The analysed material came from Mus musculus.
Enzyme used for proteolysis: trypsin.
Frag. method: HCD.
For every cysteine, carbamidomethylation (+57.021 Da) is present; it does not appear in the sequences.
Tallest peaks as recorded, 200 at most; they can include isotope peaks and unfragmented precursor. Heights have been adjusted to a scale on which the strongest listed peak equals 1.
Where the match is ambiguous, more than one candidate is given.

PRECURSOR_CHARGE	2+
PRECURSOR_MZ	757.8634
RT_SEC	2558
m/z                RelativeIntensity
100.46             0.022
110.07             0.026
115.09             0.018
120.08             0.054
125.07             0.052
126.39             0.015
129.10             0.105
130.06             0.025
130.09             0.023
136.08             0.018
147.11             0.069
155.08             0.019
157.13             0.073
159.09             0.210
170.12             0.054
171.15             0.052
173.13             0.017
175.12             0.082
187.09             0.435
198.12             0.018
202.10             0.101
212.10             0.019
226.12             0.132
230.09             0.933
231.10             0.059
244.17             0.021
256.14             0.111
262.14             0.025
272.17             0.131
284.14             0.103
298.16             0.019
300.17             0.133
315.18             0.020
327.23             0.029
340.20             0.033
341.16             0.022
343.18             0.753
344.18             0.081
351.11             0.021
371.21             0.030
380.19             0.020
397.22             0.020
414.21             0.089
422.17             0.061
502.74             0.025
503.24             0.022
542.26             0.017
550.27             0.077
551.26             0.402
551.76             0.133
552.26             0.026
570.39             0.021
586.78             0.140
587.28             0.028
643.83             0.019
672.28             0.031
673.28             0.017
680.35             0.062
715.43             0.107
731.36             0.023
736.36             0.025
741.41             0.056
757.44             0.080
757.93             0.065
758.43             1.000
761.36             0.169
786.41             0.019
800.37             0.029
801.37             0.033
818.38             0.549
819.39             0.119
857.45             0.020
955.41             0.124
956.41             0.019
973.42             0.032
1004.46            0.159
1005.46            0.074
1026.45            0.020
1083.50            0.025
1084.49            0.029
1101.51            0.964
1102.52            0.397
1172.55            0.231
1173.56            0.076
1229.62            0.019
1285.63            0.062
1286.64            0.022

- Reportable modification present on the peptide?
  Yes. Mods: carbamylation on the N-terminus.

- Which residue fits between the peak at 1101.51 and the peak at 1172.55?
  Between the peaks lies a gap of 71.04, matching alanine (A), for which the residue mass is 71.04.

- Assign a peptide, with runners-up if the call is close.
  (carb)-WLAPWGPNKCDK
Confidence: 0.90

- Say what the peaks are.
  1101.51 (y9), 230.09 (b1), 343.18 (b2), 818.38 (y7), 551.26 (y9^2+), 1102.52 (y9 iso1), 1172.55 (y10), 159.09 (immonium W), 761.36 (y6), 1004.46 (y8), 586.78 (y10^2+), 551.76 (y9^2+ iso1), 819.39 (y7 iso1), 256.14 (int. PW-CO), 129.10 (y1-H2O), 284.14 (int. PW), 202.10 (a1), 414.21 (b3), 344.18 (b2 iso1), 550.27 (y4), 1173.56 (y10 iso1), 1005.46 (y8 iso1), 147.11 (y1), 1285.63 (y11), 680.35 (int. PWGPNK), 422.17 (y3), 231.10 (b1 iso1), 340.20 (int. PNK), 1084.49 (y9-NH3), 800.37 (y7-H2O), 587.28 (y10^2+ iso1), 552.26 (int. PWGPN), 502.74 (y8^2+), 262.14 (y2), 1083.50 (y9-H2O), 736.36 (b6-H2O), 130.09 (y1-NH3), 341.16 (int. PWG), 1286.64 (y11 iso1), 503.24 (y8^2+ iso1), 315.18 (a2), 397.22 (int. GPNK), 212.10 (int. PN), 155.08 (int. GP)

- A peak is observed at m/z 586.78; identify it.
  The peak at m/z 586.78 is y10^2+: the last 10 residues (APWGPNKCDK), charge 2+.

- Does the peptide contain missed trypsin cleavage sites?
  1, namely after K9.

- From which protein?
  Protein wntless homolog (Wls, Q6DID7), residues 62 to 73.

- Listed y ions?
  y1, y2, y3, y4, y6, y7, y8, y9, y10 and y11.